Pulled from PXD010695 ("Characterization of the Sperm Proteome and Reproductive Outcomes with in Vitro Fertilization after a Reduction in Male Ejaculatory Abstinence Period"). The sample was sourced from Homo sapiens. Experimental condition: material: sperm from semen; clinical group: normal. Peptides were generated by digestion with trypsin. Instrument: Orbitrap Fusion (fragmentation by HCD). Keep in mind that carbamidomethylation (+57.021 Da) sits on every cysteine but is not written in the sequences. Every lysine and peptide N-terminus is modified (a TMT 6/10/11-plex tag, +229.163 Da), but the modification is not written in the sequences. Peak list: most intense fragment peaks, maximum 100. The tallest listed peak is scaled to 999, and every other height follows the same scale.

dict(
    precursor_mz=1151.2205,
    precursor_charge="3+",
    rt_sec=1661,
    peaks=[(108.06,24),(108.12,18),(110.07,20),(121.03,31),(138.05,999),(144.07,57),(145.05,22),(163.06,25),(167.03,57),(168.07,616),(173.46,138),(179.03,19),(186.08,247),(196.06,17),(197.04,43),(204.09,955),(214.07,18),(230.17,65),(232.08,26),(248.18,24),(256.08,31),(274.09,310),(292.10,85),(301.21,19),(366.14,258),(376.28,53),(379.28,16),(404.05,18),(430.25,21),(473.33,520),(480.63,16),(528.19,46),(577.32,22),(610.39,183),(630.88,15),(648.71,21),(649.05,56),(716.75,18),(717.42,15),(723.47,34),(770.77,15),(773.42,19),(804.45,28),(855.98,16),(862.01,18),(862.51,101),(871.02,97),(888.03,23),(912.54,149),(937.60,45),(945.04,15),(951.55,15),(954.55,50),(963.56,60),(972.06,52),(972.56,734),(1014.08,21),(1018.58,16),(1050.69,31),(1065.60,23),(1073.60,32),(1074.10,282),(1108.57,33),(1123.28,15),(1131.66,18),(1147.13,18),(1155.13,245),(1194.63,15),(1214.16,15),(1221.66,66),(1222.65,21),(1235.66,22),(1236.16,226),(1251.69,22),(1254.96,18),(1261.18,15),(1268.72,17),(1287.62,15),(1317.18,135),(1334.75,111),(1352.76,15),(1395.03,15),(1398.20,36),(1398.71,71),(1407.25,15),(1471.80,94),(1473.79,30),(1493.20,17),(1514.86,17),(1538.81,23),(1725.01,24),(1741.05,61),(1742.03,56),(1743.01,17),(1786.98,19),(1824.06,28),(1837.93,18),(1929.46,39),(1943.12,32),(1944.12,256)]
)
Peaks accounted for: 138.05 [HexNAc fragment oxonium], 204.09 [HexNAc oxonium], 972.56 [Y1++], 168.07 [HexNAc-2H2O oxonium], 473.33 [y2], 274.09 [NeuAc-H2O oxonium], 1074.10 [Y2++], 366.14 [HexHexNAc oxonium], 1944.12 [Y1], 186.08 [HexNAc-H2O oxonium], 1155.13 [Y3++], 1236.16 [Y4++], 610.39 [y3], 1317.18 [Y5++], 871.02 [Y0++], 292.10 [NeuAc oxonium], 230.17 [cleaved tag], 1741.05 [Y0], 144.07 [HexNAc fragment oxonium], 376.28 [y1], 528.19 [Hex2HexNAc oxonium], 937.60 [y6], 723.47 [y4], 1050.69 [y7], 804.45 [b5], 1251.69 [b9-NH3], 577.32 [b3], 430.25 [b2], 648.71 [Y1+++], 110.07 [imm H], 301.21 [b1], 1131.66 [b8], 1268.72 [b9], 1018.58 [b7]
Rank 1: AEFN(HexNAc3Hex5NeuAc1)ITLIHPK [0.90]
Modified residues: an N-glycan of composition HexNAc3Hex5NeuAc1 on N4
Elemental formula: C141[13C]8H241N21[15N]2O68
Protein: Aminopeptidase N (ANPEP, P15144)
Species: Homo sapiens
Measured neutral mass: 3450.640 Da
Order not shown by the fragments: T6-L7